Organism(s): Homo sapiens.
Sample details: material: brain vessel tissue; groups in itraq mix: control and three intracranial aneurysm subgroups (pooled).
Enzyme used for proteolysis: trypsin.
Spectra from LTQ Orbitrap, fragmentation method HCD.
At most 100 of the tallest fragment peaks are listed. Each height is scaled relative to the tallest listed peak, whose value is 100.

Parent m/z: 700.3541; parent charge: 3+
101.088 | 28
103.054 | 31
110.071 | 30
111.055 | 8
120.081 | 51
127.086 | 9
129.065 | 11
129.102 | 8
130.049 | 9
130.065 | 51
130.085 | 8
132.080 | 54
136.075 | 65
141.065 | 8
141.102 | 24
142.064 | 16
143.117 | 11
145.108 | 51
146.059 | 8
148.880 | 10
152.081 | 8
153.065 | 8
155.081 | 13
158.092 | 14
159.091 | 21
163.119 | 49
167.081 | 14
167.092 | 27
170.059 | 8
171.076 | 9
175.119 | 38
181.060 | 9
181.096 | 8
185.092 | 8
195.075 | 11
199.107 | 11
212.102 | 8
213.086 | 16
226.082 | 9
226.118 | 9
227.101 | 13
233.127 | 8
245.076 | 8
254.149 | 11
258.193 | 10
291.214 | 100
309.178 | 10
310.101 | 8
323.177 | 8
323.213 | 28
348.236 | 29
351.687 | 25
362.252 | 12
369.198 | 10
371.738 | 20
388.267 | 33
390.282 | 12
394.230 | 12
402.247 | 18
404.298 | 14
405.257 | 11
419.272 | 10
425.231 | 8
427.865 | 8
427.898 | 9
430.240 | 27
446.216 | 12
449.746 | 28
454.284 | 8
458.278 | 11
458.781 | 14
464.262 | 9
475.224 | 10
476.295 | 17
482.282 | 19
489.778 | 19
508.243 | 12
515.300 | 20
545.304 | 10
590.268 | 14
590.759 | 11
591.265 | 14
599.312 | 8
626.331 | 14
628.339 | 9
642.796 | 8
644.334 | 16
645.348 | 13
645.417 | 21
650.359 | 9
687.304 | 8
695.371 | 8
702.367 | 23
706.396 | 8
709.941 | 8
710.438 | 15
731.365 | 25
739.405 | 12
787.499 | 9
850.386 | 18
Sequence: [iTRAQ4plex]-SHLYGITAVYPYC[Carbamidomethyl]PTGR [0.99]
Molecular formula: C93[13C]3H143N24[15N]O26S | Monoisotopic mass: 2098.0428 Da | Matched intensity: 23% | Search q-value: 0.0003 | Protein match: Nidogen-2 (NID2, Q14112) | Residues: 1358-1374 | Neutral mass: 2098.040 Da
Annotation: 110.07 (immonium H) | 136.08 (immonium Y) | 145.11 (whole tag) | 158.09 (y1-NH3) | 175.12 (y1) | 323.18 (b4++) | 351.69 (b5++) | 369.20 (b2) | 430.24 (y4) | 449.75 (b7-H2O++) | 454.28 (a3) | 482.28 (b3) | 590.27 (y5) | 645.35 (b4) | 702.37 (b5) | 850.39 (y7)